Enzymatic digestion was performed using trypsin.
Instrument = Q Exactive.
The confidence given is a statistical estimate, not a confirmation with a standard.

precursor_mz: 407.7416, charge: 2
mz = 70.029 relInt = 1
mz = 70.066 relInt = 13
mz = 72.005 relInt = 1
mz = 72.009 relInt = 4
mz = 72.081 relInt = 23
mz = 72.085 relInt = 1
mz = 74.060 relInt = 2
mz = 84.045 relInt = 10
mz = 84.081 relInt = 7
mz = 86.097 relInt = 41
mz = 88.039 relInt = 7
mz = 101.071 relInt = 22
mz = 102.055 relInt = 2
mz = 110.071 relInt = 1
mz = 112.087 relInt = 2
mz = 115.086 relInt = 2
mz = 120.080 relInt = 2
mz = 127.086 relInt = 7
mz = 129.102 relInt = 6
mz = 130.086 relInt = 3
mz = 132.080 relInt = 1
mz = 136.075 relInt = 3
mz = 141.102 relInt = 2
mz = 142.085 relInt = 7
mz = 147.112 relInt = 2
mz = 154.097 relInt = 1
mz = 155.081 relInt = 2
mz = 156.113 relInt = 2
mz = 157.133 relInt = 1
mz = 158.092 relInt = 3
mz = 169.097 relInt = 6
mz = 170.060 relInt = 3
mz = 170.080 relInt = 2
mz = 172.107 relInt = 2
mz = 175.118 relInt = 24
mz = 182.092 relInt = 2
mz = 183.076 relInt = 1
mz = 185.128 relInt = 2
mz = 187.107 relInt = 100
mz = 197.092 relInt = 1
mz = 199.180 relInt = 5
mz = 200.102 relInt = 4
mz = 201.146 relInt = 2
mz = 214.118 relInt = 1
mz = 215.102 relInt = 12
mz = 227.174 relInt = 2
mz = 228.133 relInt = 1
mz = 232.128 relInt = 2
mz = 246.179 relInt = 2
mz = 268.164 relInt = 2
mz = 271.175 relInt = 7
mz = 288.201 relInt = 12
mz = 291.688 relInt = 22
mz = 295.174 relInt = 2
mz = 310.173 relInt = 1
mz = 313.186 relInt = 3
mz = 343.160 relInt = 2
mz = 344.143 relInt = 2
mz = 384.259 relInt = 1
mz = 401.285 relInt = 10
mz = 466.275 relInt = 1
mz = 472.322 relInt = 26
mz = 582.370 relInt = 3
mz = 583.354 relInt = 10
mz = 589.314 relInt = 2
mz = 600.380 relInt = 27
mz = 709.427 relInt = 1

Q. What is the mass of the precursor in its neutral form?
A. A neutral mass of 813.469 Da follows from (m/z − 1.00728) × 2.

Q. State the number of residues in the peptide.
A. The peptide has 7 residues.

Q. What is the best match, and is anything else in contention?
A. DVQAILR (prob. 99%)

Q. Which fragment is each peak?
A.
72.081: imm. V
84.045: imm. Q-NH3
86.097: imm. L/I
88.039: a1
101.071: imm. Q
112.087: imm. R-NH3
157.133: int(AI-CO)
158.092: y1-NH3
172.107: int(QA-CO)
175.118: y1
185.128: int(AI)
187.107: a2
197.092: b2-H2O
199.180: int(IL-CO)
200.102: int(QA)
215.102: b2
227.174: int(IL)
228.133: int(VQ)
271.175: y2-NH3
288.201: y2
313.186: int(QAI)
343.160: b3
384.259: y3-NH3
401.285: y3
472.322: y4
583.354: y5-NH3
600.380: y5

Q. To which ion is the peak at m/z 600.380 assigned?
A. That peak, m/z 600.380, is y5: the last 5 residues (QAILR), charge 1+.

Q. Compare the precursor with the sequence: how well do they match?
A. The deviation from the calculated m/z of 407.7427 is -2.7 ppm.

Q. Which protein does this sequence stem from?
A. histidine kinase (NITMOv2_0569, A0A0K2G7U8), residues 77 to 83.

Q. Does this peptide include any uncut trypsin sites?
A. Missed cleavages: none.